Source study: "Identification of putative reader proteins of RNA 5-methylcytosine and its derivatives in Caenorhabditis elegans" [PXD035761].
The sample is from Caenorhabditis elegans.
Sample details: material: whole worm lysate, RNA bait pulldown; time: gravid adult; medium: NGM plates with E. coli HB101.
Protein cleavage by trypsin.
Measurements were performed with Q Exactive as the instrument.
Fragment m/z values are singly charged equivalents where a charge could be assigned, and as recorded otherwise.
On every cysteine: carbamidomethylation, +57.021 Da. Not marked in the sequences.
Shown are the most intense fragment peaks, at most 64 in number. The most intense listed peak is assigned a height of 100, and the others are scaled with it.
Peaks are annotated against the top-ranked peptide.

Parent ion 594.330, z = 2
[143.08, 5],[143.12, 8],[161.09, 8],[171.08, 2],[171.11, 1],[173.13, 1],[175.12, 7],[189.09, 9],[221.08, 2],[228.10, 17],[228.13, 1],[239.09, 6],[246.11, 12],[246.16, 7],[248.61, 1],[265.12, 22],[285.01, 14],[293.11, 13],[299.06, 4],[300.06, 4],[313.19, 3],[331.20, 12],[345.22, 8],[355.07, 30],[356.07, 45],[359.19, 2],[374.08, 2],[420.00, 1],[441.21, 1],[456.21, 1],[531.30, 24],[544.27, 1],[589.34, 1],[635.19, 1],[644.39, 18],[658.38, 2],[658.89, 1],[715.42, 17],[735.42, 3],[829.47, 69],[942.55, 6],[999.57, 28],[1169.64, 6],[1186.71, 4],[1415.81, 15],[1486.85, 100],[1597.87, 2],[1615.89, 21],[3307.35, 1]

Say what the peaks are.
{"175.12": "y1", "246.16": "y2", "345.22": "y3", "531.30": "y4", "644.39": "y5", "715.42": "y6", "829.47": "y7", "942.55": "y8", "999.57": "y9", "189.09": "b2", "246.11": "b3", "359.19": "b4", "544.27": "b6", "171.08": "b2-H2O", "228.10": "b3-H2O", "161.09": "a2", "331.20": "a4", "143.12": "internal-GI-CO", "171.11": "internal-GI", "228.13": "internal-IN"}

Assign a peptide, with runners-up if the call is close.
STGINALWVAR (0.99)

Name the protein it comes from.
Coatomer subunit alpha (copa-1, Q9N4H7), residues 415 to 425.